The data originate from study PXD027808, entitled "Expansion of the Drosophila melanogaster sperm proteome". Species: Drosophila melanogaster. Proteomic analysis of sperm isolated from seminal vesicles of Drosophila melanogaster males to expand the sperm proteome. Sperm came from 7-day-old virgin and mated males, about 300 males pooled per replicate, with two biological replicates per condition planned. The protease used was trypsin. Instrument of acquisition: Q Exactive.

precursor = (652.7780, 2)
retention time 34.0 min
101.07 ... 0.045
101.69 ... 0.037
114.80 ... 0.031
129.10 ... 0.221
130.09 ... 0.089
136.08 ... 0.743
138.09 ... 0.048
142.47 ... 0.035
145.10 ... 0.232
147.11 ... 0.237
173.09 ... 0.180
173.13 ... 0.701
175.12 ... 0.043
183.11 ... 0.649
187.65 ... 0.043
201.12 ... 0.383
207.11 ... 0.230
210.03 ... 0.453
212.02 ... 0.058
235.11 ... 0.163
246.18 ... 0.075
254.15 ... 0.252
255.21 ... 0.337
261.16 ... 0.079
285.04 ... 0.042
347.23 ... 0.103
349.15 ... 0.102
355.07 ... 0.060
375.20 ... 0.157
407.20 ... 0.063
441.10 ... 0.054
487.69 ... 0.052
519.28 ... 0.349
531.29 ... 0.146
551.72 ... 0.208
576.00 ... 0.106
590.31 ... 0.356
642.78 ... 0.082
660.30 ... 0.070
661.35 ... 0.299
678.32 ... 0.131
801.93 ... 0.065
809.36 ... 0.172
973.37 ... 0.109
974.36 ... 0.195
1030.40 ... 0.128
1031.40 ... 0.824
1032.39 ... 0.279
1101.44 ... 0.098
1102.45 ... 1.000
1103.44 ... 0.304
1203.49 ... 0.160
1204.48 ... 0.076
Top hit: YANM[Oxidation]MM[Oxidation]GVNNK
Probability: 0.95
Elemental formula: C52H85N15O18S3
Precursor error: +4.2 ppm
Intensity explained: 22%
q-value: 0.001
Measured neutral mass: 1303.541 Da
Identified fragments:
  147.11 y_1 +K
  261.16 y_2 +N
  375.20 y_3 +N
  531.29 y_5 +GV
  678.32 y_6 +M[Oxidation]
  809.36 y_7 +M
  235.11 b_2 +YA
  349.15 b_3 +N
  129.10 y_1-H2O
  130.09 y_1-NH3
  207.11 a_2
  136.08 imm. Y